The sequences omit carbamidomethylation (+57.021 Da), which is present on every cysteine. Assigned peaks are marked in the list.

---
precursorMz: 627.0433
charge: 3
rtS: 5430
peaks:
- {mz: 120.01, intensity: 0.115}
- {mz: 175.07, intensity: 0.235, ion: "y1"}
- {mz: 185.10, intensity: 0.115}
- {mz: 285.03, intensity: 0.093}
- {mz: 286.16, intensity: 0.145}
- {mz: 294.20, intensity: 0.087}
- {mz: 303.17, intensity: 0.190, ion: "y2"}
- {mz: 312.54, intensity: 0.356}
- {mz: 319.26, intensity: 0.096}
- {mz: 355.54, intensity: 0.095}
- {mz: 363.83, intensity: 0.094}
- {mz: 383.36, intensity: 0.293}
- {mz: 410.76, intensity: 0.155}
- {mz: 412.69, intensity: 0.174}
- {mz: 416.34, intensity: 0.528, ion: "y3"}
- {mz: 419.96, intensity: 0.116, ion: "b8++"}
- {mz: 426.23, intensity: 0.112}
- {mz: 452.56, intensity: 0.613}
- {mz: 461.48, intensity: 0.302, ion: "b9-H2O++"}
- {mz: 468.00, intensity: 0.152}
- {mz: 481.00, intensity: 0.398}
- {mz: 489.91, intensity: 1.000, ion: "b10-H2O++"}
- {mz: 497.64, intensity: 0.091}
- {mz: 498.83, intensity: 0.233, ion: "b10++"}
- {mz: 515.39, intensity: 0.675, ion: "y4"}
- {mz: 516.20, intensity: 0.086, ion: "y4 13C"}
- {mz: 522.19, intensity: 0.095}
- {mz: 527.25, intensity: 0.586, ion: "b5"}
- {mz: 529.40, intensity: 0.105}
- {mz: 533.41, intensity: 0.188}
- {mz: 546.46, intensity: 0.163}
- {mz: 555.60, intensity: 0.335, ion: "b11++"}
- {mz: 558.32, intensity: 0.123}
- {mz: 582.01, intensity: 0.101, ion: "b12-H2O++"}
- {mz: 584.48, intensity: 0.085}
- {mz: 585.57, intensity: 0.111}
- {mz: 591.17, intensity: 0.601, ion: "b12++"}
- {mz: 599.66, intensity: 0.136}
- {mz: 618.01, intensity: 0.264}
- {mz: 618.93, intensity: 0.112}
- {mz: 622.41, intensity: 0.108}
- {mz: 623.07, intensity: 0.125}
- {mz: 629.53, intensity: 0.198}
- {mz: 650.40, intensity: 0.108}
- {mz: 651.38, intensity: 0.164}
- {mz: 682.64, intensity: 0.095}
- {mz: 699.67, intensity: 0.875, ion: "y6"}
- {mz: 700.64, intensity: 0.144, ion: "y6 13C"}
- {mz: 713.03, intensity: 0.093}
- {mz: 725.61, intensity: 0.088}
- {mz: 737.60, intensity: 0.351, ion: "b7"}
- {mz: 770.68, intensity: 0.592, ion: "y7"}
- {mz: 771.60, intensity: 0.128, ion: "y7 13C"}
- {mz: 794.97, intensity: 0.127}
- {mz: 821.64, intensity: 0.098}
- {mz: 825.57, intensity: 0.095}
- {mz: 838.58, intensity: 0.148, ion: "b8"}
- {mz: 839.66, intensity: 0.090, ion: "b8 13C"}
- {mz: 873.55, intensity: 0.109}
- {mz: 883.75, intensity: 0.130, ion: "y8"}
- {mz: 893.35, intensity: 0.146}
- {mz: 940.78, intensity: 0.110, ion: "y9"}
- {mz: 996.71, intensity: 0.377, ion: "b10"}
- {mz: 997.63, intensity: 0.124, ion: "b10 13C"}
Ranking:
  RLDAAPLTTGLAALVLQR - very strong
Modifications: none
Mass error: +1.6 ppm
Intensity explained: 57%
Backbone bonds with an ion: 11 of 17
Precursor neutral mass: 1878.108 Da
Order not shown by the fragments: R1-A5, P6-L7, A13-L14

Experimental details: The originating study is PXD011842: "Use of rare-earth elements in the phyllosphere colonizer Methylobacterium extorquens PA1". The sample was prepared from Methylorubrum extorquens PA1. Digestion protease: trypsin. Instrument = Orbitrap Fusion; fragmentation = HCD. Low-resolution MS/MS; allow 0.5 m/z on fragment masses.